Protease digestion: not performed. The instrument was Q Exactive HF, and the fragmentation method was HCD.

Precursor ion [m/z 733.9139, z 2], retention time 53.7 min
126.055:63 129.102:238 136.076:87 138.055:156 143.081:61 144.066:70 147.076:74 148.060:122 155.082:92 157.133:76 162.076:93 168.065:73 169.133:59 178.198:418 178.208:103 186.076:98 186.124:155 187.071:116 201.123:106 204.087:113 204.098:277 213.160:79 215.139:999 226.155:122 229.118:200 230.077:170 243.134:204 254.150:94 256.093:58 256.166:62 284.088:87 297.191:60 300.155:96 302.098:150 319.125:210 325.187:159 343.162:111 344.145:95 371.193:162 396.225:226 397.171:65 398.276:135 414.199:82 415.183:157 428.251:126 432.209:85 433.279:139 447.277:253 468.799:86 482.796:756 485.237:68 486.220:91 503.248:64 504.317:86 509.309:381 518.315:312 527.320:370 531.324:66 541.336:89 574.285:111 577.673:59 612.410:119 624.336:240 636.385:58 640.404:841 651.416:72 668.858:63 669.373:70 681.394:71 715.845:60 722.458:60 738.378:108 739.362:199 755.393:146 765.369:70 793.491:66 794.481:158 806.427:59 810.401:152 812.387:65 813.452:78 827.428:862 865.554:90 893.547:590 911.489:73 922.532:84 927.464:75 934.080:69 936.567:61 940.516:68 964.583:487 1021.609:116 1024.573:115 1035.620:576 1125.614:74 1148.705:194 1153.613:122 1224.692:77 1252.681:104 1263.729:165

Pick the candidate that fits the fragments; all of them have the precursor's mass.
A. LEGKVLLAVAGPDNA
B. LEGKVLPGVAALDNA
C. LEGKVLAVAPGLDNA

B

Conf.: 99%
Fragment ions: 204.10 -> y(2) | 319.13 -> y(3) | 432.21 -> y(4) | 503.25 -> y(5) | 574.29 -> y(6) | 827.43 -> y(9) | 940.52 -> y(10) | 1224.69 -> y(13) | 243.13 -> b(2) | 300.16 -> b(3) | 428.25 -> b(4) | 527.32 -> b(5) | 640.40 -> b(6) | 794.48 -> b(8) | 893.55 -> b(9) | 447.28 -> b(9)(2+) | 964.58 -> b(10) | 482.80 -> b(10)(2+) | 1035.62 -> b(11) | 518.32 -> b(11)(2+) | 1148.71 -> b(12) | 1263.73 -> b(13) | 187.07 -> y(2)-NH3 | 302.10 -> y(3)-NH3 | 414.20 -> y(4)-H2O | 415.18 -> y(4)-NH3 | 485.24 -> y(5)-H2O | 486.22 -> y(5)-NH3 | 810.40 -> y(9)-NH3 | 668.86 -> y(14)-NH3(2+) | 509.31 -> b(5)-H2O | 215.14 -> a(2) | 612.41 -> a(6) | 865.55 -> a(9) | 143.08 -> int(AA) | 155.08 -> int(PG) | 186.12 -> int(GK) | 201.12 -> int(LD-CO) | 213.16 -> int(VL) | 229.12 -> int(LD) | 230.08 -> int(DN) | 254.15 -> int(PGV) | 256.17 -> int(AAL) | 325.19 -> int(PGVA) | 343.16 -> int(LDN) | 371.19 -> int(AALD) | 396.23 -> int(PGVAA) | 398.28 -> int(GKVL)